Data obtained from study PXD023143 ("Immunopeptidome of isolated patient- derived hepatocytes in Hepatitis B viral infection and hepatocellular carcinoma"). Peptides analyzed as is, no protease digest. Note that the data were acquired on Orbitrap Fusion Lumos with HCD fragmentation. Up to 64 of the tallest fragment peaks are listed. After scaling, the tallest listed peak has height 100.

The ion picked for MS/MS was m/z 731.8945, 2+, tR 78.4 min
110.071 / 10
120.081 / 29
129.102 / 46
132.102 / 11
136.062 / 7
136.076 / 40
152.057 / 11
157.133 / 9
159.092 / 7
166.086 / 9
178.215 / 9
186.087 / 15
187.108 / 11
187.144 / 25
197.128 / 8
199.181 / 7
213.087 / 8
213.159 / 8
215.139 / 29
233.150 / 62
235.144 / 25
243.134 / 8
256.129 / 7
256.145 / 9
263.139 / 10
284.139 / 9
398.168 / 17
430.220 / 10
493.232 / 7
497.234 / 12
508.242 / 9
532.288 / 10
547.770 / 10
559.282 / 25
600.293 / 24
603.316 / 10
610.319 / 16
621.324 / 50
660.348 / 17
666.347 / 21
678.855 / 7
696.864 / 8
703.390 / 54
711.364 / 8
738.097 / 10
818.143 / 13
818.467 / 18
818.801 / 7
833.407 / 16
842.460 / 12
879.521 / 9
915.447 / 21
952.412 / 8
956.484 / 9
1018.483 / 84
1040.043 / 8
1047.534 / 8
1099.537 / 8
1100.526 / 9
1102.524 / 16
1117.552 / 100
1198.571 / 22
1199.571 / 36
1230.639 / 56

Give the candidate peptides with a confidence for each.
KSYELPDGQVITI
Conf.: 99%

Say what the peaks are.
y1 132.102; Imm-Y 136.076; internal-GQ 186.087; internal-PD 213.087; internal-VI 213.159; y2-H2O 215.139; y2 233.150; internal-EL 243.134; internal-PDGQ 398.168; internal-SYEL 493.232; internal-PDGQV 497.234; b4 508.242; b10 2+ 559.282; b5-H2O 603.316; internal-PDGQVI 610.319; b5 621.324; b12 2+ 666.347; b7 833.407; y8 842.460; b9 1018.483; b10-H2O 1099.537; b10-NH3 1100.526; b10 1117.552; b11 1230.639

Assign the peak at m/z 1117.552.
Ion b10 is the peak at m/z 1117.552: the first 10 residues (KSYELPDGQV), charge 1+.

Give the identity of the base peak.
m/z: 1117.552 | Ion: b10 | Description: the first 10 residues (KSYELPDGQV), charge 1+

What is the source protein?
Actin, cytoplasmic 2 (ACTG1, P63261), residues 238 to 250; number of other genes with the same peptide: 10.